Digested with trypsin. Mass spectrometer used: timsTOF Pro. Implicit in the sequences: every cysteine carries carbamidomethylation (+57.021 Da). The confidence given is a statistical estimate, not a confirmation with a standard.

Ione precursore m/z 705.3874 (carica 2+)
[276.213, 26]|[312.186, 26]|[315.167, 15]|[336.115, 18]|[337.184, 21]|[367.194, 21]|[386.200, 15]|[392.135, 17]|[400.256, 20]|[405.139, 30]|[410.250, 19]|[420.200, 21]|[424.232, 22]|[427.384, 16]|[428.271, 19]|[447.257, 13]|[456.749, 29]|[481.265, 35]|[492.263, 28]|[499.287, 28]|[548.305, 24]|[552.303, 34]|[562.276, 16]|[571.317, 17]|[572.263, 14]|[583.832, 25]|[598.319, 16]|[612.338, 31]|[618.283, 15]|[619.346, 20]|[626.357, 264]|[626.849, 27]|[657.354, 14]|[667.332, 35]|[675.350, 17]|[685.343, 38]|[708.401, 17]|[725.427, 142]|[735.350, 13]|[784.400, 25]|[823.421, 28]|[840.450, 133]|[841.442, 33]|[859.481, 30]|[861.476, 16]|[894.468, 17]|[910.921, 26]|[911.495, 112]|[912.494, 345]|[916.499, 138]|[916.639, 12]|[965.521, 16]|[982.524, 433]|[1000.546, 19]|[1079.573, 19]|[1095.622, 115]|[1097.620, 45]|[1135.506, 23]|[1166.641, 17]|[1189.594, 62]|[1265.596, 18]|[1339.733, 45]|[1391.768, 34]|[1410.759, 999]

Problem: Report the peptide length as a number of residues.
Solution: The peptide is 14 residues long.

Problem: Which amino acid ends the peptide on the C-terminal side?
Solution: The residue is arginine (R).

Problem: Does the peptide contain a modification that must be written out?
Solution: No.

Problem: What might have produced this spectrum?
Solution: ATAALAADVPKEPR
Confidence in the match: firm, 99%

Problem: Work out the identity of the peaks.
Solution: b4 at 315.167, b6 at 499.287, y10²⁺ at 548.305, b7-H2O at 552.303, y11²⁺ at 583.832, y12²⁺ at 619.346, y5 at 626.357, a8 at 657.354, b8-H2O at 667.332, b8 at 685.343, y6-NH3 at 708.401, y6 at 725.427, y7-NH3 at 823.421, y7 at 840.450, y8-NH3 at 894.468, y8 at 911.495, y9-NH3 at 965.521, y9 at 982.524, y10 at 1095.622, y11 at 1166.641
Probable second peptide in the scan: GYDSAGLAIDGDKK (2+, m/z 705.34): b3 at 336.115, y4 at 447.257, y8 at 859.481, y9 at 916.499, y12 at 1189.594